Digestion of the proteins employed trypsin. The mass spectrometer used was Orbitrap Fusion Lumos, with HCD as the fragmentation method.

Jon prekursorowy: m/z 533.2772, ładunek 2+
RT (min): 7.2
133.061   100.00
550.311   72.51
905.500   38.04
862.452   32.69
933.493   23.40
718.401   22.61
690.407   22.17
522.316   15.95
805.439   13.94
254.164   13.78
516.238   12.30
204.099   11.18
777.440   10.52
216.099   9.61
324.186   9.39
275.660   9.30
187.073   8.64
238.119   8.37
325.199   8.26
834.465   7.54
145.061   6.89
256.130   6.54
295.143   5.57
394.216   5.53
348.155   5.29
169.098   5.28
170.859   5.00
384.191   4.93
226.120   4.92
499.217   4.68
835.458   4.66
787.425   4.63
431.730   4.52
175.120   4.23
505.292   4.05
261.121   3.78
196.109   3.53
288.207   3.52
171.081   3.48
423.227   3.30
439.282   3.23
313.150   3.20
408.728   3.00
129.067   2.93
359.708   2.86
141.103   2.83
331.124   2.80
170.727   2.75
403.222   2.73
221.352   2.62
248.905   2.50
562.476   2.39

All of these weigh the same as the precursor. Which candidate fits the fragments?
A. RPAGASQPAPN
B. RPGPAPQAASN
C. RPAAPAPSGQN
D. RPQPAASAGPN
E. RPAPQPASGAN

E.

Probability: 0.99
Matched peaks: y1 +N 133.061, y2 +A 204.099, y3 +G 261.121, y4 +S 348.155, y6 +PA 516.238, b2 +RP 254.164, b3 +A 325.199, b5 +PQ 550.311, b5^2 275.660, b6^2 +P 324.186, b7 +A 718.401, b7^2 359.708, b8 +S 805.439, b8^2 403.222, b9 +G 862.452, b9^2 431.730, b10 +A 933.493, y2-NH3 187.073, y4-NH3 331.124, y6-NH3 499.217, b8-H2O 787.425, b8-H2O^2 394.216, a5 522.316, a7 690.407, a8 777.440, a9 834.465, a10 905.500, GA internal 129.067, PA-CO internal 141.103, SG internal 145.061, PA internal 169.098, ASG internal 216.099, PQ internal 226.120, PAS-H2O internal 238.119, PAS internal 256.130, PASG internal 313.150, QPAS internal 384.191